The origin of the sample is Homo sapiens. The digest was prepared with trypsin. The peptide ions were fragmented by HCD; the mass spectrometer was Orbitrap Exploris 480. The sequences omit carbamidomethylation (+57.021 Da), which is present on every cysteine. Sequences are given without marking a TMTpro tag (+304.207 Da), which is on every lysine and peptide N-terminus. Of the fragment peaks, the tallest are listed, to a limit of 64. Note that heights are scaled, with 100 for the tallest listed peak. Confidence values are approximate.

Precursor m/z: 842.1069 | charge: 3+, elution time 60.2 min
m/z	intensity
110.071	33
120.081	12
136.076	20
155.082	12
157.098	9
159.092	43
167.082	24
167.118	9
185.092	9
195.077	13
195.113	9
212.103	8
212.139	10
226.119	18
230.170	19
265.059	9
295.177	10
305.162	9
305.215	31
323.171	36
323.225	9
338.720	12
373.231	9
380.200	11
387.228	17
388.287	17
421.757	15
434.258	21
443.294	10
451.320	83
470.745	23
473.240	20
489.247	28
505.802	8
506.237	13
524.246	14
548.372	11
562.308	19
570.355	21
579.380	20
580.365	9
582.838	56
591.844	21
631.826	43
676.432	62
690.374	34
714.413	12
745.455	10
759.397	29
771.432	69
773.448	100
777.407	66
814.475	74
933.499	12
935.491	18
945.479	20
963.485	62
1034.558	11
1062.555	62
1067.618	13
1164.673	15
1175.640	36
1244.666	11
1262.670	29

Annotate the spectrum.
m/z 451.320: y1
m/z 579.380: y2
m/z 676.432: y3
m/z 338.720: y3^2
m/z 470.745: y5^2
m/z 631.826: y8^2
m/z 434.258: b1
m/z 690.374: b3
m/z 777.407: b4
m/z 963.485: b5
m/z 1062.555: b6
m/z 1175.640: b7
m/z 1262.670: b8
m/z 745.455: y4-H3PO4
m/z 373.231: y4-H3PO4^2
m/z 421.757: y5-H3PO4^2
m/z 1067.618: y7-H3PO4
m/z 1164.673: y8-H3PO4
m/z 582.838: y8-H3PO4^2
m/z 759.397: b4-H2O
m/z 945.479: b5-H2O
m/z 1244.666: b8-H2O
m/z 935.491: a5
m/z 1034.558: a6
m/z 157.098: internal SP-CO
m/z 167.082: internal SP-H2O
m/z 167.118: internal PP-CO
m/z 185.092: internal SP
m/z 195.113: internal PP
m/z 226.119: internal PQ
m/z 265.059: internal PS(ph)
m/z 323.171: internal PPQ
m/z 159.092: immonium W
m/z 305.215: tag ion

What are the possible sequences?
EQQSWVISPPQPS(ph)PQK (99%)

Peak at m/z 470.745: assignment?
m/z 470.745 is y5^2: the last 5 residues (PSPQK), charge 2+.